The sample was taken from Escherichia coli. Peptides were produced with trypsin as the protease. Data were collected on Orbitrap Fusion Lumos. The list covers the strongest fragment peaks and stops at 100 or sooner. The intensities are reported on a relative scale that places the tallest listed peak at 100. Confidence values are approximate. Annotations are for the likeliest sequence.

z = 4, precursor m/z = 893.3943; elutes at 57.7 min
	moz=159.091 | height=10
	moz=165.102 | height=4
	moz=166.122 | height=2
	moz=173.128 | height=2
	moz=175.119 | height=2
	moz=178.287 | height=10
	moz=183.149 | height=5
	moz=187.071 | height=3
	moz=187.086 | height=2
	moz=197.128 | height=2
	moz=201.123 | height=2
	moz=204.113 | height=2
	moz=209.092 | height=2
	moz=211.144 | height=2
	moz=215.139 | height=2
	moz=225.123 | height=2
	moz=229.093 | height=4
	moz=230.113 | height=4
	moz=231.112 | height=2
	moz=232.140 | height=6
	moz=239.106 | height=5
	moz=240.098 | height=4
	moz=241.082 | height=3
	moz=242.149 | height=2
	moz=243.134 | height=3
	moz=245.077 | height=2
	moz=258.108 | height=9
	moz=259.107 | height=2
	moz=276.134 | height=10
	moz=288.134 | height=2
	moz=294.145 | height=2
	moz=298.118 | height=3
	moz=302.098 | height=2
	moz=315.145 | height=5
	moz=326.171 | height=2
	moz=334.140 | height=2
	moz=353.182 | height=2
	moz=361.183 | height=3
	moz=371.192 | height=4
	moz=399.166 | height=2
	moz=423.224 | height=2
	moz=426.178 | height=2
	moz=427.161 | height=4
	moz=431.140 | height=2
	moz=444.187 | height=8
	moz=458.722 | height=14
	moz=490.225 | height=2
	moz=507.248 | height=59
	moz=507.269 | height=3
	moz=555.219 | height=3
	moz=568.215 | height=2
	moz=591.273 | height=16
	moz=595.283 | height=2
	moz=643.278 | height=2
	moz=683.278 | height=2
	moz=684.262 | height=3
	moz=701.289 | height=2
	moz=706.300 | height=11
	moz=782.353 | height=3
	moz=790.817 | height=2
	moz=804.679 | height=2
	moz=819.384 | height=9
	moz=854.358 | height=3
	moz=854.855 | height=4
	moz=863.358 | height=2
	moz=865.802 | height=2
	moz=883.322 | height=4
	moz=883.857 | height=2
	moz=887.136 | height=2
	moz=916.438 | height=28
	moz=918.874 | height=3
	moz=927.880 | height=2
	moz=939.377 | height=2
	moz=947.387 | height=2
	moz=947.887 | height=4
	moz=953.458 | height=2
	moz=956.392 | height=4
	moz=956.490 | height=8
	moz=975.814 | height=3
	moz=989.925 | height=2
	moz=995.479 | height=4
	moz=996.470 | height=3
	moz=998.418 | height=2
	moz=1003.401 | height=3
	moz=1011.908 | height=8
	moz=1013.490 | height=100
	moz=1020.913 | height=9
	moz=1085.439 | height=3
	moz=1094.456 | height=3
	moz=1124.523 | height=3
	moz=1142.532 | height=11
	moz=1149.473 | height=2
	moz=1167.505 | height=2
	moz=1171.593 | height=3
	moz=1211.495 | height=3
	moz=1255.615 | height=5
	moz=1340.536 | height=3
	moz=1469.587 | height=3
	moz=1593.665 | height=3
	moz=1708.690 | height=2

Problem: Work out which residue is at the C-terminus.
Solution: It is arginine (R).

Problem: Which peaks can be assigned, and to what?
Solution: 175.119 [y1 +R], 232.140 [y2 +G], 361.183 [y3 +E], 490.225 [y4 +E], 591.273 [y5 +T], 706.300 [y6 +D], 819.384 [y7 +L], 916.438 [y8 +P], 458.722 [y8++], 1013.490 [y9 +P], 507.248 [y9++], 1142.532 [y10 +E], 1255.615 [y11 +L], 258.108 [b2 +QE], 444.187 [b3 +W], 701.289 [b5 +QE], 863.358 [b13++], 927.880 [b14++ +E], 956.392 [b15++ +G], 1020.913 [b16++ +E], 1094.456 [b17++ +F], 995.479 [y9-H2O], 996.470 [y9-NH3], 1124.523 [y10-H2O], 240.098 [b2-H2O], 241.082 [b2-NH3], 426.178 [b3-H2O], 427.161 [b3-NH3], 555.219 [b4-NH3], 683.278 [b5-H2O], 684.262 [b5-NH3], 1593.665 [b12-NH3], 1708.690 [b13-NH3], 854.358 [b13-H2O++], 854.855 [b13-NH3++], 918.874 [b14-H2O++], 947.387 [b15-H2O++], 947.887 [b15-NH3++], 1011.908 [b16-H2O++], 1085.439 [b17-H2O++], 1149.473 [b18-H2O++], 230.113 [a2], 183.149 [PL-CO internal], 187.071 [EG internal], 197.128 [TL-H2O internal], 211.144 [PL internal], 215.139 [TL internal], 225.123 [LE-H2O internal], 242.149 [QL internal], 243.134 [LE internal], 245.077 [DE internal], 276.134 [FQ internal], 302.098 [DEG internal], 315.145 [WQ internal], 326.171 [PLD internal], 334.140 [GEF internal], 353.182 [QLE-H2O internal], 371.192 [QLE internal], 423.224 [PPLD internal], 431.140 [DEGE internal], 568.215 [HEWD internal], 159.091 [imm W]

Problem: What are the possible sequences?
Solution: QEWQEENTLHEWDEGEFQLEPPLDTEEGR (very high)

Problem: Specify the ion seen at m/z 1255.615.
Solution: Peak m/z 1255.615 -> y11: the last 11 residues (LEPPLDTEEGR), charge 1+.